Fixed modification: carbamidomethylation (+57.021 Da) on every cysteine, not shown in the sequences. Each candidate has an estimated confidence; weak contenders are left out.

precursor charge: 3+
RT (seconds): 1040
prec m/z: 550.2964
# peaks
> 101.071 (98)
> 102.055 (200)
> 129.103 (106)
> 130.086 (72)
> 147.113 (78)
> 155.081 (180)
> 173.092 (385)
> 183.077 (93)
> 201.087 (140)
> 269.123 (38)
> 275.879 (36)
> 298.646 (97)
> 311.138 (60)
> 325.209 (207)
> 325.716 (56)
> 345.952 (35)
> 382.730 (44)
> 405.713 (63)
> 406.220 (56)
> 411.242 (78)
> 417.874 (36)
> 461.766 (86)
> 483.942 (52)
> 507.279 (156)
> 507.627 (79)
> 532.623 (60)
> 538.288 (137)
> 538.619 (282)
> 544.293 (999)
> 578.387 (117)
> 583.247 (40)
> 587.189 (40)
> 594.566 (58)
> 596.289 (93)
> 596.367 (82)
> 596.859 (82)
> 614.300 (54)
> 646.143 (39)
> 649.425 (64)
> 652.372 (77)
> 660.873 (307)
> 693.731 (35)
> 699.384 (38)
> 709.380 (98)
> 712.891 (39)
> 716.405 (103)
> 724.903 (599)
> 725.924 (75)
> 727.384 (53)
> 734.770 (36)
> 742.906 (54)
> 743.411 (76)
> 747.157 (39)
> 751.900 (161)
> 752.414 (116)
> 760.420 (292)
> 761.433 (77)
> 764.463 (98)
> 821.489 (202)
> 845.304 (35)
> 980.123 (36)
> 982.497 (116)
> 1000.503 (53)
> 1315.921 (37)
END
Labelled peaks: y(1) +K 147.113, y(4) +FRK 578.387, y(5) +A 649.425, y(5) 2+ 325.209, y(6) +D 764.463, y(6) 2+ 382.730, y(7) +G 821.489, y(7) 2+ 411.242, y(8) 2+ +T 461.766, y(10) 2+ +RL 596.367, y(11) 2+ +E 660.873, y(12) 2+ +Q 724.903, y(13) 2+ +A 760.420, b(2) +EA 201.087, b(5) +QER 614.300, b(6) +L 727.384, b(13) 2+ 751.900, y(1)-H2O 129.103, y(1)-NH3 130.086, y(11)-NH3 2+ 652.372, y(12)-NH3 2+ 716.405, b(2)-H2O 183.077, b(3)-H2O 311.138, b(5)-H2O 596.289, b(5)-H2O 2+ 298.646, b(6)-H2O 709.380, b(7)-H2O 2+ 405.713, b(13)-H2O 2+ 742.906, a(1) 102.055, a(2) 173.092, a(6) 699.384, precursor-H2O 3+ 544.293, Imm-Q 101.071, b(13)-H2O 2+ isotope 743.411
Interpretation: EAQERLTGDAFRKK
Confidence in the match: 0.99
Lower-ranked matches: none close
PTMs: none
Monoisotopic mass: 1647.8693 Da
Error: -1.1 ppm
Cleavages seen: 11 of 13
Organism: Homo sapiens
Precursor neutral mass: 1647.867 Da
Residues the ladder does not order: F11-K13

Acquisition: The sample derives from Homo sapiens. Protein cleavage by trypsin. Fragmentation was done with HCD.